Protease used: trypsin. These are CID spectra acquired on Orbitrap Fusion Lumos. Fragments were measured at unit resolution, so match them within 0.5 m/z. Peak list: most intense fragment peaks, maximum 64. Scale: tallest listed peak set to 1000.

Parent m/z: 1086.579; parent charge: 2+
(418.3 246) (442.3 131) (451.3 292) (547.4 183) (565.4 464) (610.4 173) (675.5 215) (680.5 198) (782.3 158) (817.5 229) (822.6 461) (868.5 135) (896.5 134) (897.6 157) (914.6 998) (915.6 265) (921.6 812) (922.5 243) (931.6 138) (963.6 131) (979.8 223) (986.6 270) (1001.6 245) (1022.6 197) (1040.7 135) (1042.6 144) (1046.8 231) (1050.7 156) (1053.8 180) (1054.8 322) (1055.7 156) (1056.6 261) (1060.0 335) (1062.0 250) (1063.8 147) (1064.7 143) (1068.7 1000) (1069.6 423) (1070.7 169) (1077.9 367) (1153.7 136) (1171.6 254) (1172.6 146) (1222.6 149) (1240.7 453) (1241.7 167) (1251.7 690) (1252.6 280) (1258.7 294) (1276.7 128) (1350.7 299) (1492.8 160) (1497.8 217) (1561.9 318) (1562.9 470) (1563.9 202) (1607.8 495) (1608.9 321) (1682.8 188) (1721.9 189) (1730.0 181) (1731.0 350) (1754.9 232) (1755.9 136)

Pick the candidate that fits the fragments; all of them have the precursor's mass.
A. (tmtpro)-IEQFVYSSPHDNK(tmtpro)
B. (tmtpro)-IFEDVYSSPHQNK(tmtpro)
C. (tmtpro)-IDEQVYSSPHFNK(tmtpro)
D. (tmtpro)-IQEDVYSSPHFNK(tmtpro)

A, that is, (tmtpro)-IEQFVYSSPHDNK(tmtpro). b and y ions that find a matching peak: 20 for A, 6 for B, 6 for C and 8 for D.

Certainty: almost certain, 99%
Fragment annotation: y5 914.6, b5 921.6, y8 1251.7, b11 1607.8, y2 565.4, b4 822.6, b8-H2O 1240.7, parent-H2O^2 1077.9, b11+i 1608.9, y9 1350.7, b8 1258.7, y1 451.3, y8+i 1252.6, y5+i 915.6, a6 1056.6, b7 1171.6, b1 418.3, y6 1001.6, b5+i 922.5, y12 1754.9, y4 817.5, y10 1497.8, b3 675.5, y3 680.5, b12 1721.9, b2 or y2-H2O 547.4, b10 1492.8, y5-NH3 897.6, b7+i 1172.6, y12+i 1755.9, b7-H2O 1153.7, y5-H2O 896.5